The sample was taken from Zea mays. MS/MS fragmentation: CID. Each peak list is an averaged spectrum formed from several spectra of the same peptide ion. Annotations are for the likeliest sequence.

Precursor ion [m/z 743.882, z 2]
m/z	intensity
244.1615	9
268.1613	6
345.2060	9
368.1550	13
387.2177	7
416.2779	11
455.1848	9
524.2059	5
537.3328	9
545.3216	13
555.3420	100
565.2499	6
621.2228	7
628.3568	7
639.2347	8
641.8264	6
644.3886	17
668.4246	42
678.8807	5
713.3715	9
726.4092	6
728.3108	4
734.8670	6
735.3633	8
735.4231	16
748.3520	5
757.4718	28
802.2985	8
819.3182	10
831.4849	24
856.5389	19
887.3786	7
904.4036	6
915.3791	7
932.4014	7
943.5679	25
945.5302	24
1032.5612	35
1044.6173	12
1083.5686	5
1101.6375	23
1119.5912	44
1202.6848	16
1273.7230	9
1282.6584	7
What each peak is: y2 244.1615; y3 345.2060; y5 555.3420; y6 668.4246; y7 831.4849; y8 945.5302; y9 1032.5612; y10 1119.5912; y11 1282.6584; y11^2 641.8264; b3 368.1550; b4 455.1848; b7 819.3182; b8 932.4014; y5-H2O 537.3328; b5-H2O 524.2059; b6-NH3 639.2347; b7-NH3 802.2985; b8-NH3 915.3791; a8 904.4036; precursor-H2O^2 734.8670; precursor-NH3^2 735.3633
Leading candidate: GFYSSNYLPLTPK (0.99)
Modified residues: none
Elemental formula: C71H103N15O20
Explained intensity: 60%